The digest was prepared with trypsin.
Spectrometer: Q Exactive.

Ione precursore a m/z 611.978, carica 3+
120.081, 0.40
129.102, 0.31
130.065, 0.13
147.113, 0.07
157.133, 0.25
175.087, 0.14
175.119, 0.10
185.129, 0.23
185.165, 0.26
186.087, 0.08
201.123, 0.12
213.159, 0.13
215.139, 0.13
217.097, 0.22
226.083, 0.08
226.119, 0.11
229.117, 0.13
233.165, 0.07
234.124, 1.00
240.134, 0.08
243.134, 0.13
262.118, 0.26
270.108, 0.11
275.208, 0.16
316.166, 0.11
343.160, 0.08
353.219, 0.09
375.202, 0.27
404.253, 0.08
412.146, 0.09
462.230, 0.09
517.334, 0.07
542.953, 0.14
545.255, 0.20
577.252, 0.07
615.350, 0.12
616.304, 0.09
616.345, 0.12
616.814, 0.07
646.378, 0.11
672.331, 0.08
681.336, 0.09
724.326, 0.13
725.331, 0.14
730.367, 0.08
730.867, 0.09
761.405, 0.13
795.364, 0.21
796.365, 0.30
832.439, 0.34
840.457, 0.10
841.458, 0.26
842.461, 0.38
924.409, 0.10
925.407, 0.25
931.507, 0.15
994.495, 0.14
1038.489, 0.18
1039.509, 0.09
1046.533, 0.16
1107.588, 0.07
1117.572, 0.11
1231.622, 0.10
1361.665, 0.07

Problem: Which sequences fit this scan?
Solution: {"NFLVENADVADEIEKK": "very strong, 99%"}

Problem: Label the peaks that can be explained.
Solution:
ion	m/z
a2+	234.124
imm F	120.081
y7+	832.439
y1-H2O+	129.102
b3+	375.202
b2+	262.118
y2+	275.208
y9+	1046.533
y8+	931.507
y6+	761.405
y10+	1117.572
y5+	646.378
y11+	1231.622
y13++ M+1	730.867
internal-VEN	343.160
y13++	730.367
y3+	404.253
y1+	147.113
y4+	517.334

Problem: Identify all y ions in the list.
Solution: y1, y2, y3, y4, y5, y6, y7, y8, y9, y10, y11 and y13.

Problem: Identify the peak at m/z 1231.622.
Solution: The signal at m/z 1231.622 is annotated y11+: the last 11 residues (NADVADEIEKK), charge 1+.

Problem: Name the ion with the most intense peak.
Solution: The ion at m/z 234.124 is a2+, corresponding to the first 2 residues (NF), charge 1+, minus CO.

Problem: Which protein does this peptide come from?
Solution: Protein RecA (recA, P9WHJ3), residues 748 to 763.